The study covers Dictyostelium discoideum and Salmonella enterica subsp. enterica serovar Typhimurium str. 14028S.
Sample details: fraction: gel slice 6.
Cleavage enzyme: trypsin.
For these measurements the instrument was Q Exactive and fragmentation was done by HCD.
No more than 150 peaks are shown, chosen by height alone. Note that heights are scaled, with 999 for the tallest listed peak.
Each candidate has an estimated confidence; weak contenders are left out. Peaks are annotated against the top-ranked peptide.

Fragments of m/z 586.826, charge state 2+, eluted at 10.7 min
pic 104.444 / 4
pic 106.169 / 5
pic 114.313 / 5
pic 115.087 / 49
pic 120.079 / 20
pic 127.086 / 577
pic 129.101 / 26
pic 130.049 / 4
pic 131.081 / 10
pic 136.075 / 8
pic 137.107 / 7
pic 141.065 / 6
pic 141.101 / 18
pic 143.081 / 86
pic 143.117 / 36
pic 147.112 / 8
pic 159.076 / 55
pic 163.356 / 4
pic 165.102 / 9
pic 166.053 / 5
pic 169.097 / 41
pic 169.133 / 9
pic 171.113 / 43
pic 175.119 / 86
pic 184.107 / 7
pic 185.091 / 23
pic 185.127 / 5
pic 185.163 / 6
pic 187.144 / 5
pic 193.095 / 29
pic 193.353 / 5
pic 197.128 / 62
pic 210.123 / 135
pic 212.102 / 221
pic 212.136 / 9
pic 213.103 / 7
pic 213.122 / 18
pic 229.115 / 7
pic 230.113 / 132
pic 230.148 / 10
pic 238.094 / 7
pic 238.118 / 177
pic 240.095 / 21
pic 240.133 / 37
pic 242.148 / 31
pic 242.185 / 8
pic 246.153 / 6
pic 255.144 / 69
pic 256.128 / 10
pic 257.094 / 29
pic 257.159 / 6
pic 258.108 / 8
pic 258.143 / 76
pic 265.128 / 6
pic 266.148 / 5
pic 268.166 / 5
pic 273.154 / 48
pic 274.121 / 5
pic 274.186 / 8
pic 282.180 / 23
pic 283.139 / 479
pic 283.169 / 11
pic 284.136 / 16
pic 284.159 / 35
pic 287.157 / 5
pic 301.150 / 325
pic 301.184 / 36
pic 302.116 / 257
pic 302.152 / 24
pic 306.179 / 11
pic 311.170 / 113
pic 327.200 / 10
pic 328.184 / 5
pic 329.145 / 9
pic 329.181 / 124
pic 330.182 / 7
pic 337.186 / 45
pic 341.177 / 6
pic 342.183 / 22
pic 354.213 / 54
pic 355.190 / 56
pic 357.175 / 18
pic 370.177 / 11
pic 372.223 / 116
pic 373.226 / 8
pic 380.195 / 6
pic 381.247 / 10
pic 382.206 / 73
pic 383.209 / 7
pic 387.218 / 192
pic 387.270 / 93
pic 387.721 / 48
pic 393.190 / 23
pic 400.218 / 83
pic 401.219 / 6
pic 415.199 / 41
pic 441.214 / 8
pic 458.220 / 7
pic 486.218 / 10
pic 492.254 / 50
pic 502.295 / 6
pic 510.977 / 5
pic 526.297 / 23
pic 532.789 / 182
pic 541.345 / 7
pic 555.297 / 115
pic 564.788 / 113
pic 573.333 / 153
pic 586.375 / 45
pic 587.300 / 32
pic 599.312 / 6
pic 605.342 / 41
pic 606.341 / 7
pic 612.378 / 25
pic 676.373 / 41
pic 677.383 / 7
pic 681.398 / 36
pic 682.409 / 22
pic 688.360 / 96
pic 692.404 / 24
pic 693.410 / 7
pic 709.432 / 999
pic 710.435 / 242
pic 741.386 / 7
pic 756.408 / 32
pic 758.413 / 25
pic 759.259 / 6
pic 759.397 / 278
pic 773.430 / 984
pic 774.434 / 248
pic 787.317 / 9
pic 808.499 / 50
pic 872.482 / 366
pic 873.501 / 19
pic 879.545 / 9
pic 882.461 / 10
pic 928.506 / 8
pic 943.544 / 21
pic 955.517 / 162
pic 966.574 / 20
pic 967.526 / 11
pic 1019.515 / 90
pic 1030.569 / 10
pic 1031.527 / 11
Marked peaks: y7-CH4SO = 709.432, y7 = 773.430, b4-H2O = 283.139, b4 = 301.150, y7+i = 774.434, y7-CH4SO+i = 710.435, b3-H2O = 212.102, y7²⁺ = 387.218, b3 = 230.113, internal ASAV = 329.181, a5 = 372.223, y1 = 175.119, b2 = 143.081, b5 = 400.218, internal SAV = 258.143, b5-H2O = 382.206, y4 = 492.254, y8-CH4SO = 808.499, a2 = 115.087, a4 = 273.154, y7²⁺+i = 387.721, y6 = 676.373, y5 = 605.342, internal SAV-H2O = 240.133, y7-NH3 = 756.408, y6-CH4SO = 612.378, b4+i = 302.152, internal PAL = 282.180, y3 = 393.190, y9 = 943.544, y10-CH4SO = 966.574, internal VPAL = 381.247, y10 = 1030.569, a5+i = 373.226, internal ASAV+i = 330.182, y6+i = 677.383, y5-CH4SO = 541.345, b3-H2O+i = 213.103, b5-H2O+i = 383.209, y5+i = 606.341, b5+i = 401.219, y2 = 246.153, internal AVP = 268.166
Likeliest peptide: AASAVPALVM[Oxidation]AR (confidence 99%)
Modified residues: oxidation on M10
Formula: C50H89N15O15S
Theoretical neutral mass: 1171.6383 Da
Bond coverage: 10 of 11
Protein match: Large ribosomal subunit protein uL4 (rpl4, Q54Z69)
Specificity: one end was not made by the enzyme
Residues the ladder does not order: none